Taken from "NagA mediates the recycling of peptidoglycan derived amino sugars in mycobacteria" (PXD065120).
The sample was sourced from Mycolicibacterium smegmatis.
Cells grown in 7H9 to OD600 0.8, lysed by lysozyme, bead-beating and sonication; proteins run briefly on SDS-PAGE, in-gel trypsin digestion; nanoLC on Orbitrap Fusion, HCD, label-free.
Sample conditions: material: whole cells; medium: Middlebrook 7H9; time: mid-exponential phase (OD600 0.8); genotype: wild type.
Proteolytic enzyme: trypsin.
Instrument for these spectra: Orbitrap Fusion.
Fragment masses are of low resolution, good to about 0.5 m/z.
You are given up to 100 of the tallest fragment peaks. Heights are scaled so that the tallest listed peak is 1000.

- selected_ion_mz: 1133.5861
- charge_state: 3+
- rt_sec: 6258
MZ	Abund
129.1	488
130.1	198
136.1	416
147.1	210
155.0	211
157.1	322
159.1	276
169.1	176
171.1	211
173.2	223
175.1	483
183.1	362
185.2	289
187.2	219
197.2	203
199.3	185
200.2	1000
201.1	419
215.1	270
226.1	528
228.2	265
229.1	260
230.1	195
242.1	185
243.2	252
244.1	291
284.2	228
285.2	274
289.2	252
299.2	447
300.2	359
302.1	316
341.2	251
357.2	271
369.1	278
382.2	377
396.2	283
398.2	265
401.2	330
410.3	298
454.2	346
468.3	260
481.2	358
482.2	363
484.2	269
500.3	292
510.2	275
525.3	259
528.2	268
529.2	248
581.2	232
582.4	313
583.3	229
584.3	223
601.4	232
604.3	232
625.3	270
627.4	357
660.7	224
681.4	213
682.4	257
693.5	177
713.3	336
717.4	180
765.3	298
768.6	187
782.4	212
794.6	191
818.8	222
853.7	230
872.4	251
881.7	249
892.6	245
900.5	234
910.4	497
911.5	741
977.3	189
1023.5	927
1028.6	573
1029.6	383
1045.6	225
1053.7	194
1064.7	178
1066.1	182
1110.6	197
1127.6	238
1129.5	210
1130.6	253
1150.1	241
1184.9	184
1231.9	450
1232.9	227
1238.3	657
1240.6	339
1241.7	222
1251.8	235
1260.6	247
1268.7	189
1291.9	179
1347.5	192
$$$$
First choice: AQVTVDGEVVGAIDPQPQGLLALVGVTHDDDAAK
Estimated confidence: 90%
Also possible: none
Matched intensity: 23%
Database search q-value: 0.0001
From protein: D-aminoacyl-tRNA deacylase (dtd, A0R080)
Species: Mycolicibacterium smegmatis
Peak annotations: 147.1 -> y1, 289.2 -> y3, 872.4 -> y8, 1028.6 -> y10, 1127.6 -> y11, 1240.6 -> y12, 1023.5 -> y20 2+, 200.2 -> b2, 299.2 -> b3, 129.1 -> y1-H2O, 382.2 -> b4-H2O, 481.2 -> b5-H2O, 782.4 -> b8-H2O or y23 3+, 910.4 -> y18 2+ or y27 3+, 1029.6 -> y10 iso1, 1241.7 -> y12 iso1